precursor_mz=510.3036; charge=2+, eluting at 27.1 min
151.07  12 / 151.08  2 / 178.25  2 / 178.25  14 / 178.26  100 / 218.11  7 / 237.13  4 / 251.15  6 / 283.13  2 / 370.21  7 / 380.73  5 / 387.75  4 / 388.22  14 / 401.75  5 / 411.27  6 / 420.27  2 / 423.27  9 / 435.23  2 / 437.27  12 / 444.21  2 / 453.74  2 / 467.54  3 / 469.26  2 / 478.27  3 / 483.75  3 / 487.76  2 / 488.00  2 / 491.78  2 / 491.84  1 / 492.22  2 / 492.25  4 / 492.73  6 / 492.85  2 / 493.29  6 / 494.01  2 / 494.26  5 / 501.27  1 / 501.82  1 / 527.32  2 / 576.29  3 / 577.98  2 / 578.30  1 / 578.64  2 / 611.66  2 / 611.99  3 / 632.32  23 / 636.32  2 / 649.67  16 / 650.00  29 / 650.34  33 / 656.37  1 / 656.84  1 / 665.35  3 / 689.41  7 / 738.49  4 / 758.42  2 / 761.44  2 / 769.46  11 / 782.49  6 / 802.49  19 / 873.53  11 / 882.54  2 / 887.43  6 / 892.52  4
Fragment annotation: y2 +AQ at 218.11, y5 +PVI at 527.32, y7 +KN at 769.46, y8 +L at 882.54, b2 +HL at 251.15, b4 +KN at 493.29, b6 +PV at 689.41, b7 +I at 802.49, b7^2 at 401.75, b8 +A at 873.53, b8^2 at 437.27
ID: HLKNPVIAQ
Reliability: 99%
Modified residues: none | Elemental formula: C46H78N14O12 | Theoretical neutral mass: 1018.5924 Da | Mass error: +0.3 ppm | Explained intensity: 19% | Bonds covered: 6 of 8 | Observed mass: 1018.593 Da | Order not shown by the fragments: K3-N4, P5-V6

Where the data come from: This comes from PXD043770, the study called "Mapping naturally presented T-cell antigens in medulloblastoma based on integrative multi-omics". The sample was prepared from Homo sapiens. Experimental condition: material: brain tumor tissue; clinical group: medulloblastoma; extract: HLA class I immunoprecipitation (W6/32). Enzyme: none (no digestion step). Tandem mass spectra were obtained on Orbitrap Fusion Lumos by means of CID fragmentation.